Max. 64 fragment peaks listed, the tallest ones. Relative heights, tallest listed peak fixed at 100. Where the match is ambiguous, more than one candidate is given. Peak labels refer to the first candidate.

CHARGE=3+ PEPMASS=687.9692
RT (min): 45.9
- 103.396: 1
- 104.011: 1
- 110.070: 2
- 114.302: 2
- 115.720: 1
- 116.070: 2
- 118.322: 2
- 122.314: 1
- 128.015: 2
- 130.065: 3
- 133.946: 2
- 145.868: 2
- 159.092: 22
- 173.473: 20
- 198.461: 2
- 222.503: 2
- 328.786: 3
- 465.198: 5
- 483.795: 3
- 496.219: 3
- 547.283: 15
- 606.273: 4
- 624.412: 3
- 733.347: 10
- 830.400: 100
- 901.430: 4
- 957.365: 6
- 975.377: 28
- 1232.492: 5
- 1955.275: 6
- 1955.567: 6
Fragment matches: y8 at 830.400; b9 at 975.377; imm(W) at 159.092; y5 at 547.283; y7 at 733.347; b9-H2O at 957.365; b11 at 1232.492; internal VDYS at 465.198; y9 at 901.430; b5 at 496.219; imm(H) at 110.070
Candidates:
1. DGSHVDYSNWAPGEPTSRS (very likely)
PTMs: none
Monoisotopic mass: 2060.8824 Da
Precursor mass error: +1.6 ppm
Backbone bonds with an ion: 6 of 18
From protein: Low affinity immunoglobulin epsilon Fc receptor (FCER2, P06734)
Position in protein: 236-254
Protein's organism: Homo sapiens

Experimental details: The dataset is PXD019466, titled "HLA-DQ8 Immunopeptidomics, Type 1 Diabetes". The sample was taken from Homo sapiens. Cells lysed, HLA-DQ purified with anti-DQ antibody (SPV-L3), peptides eluted with acetic acid, RP-HPLC fractionated, concatenated fractions analysed by nanoLC on Orbitrap Fusion, data-dependent acquisition. Recorded for this sample: material: B lymphoblastoid cells (EBV-transformed), HLA-DQ8 immunopurified peptides; extract: anti-HLA-DQ immunoaffinity, acid elution. Prep note: protease digestion skipped. Mass spectrometer: Orbitrap Fusion.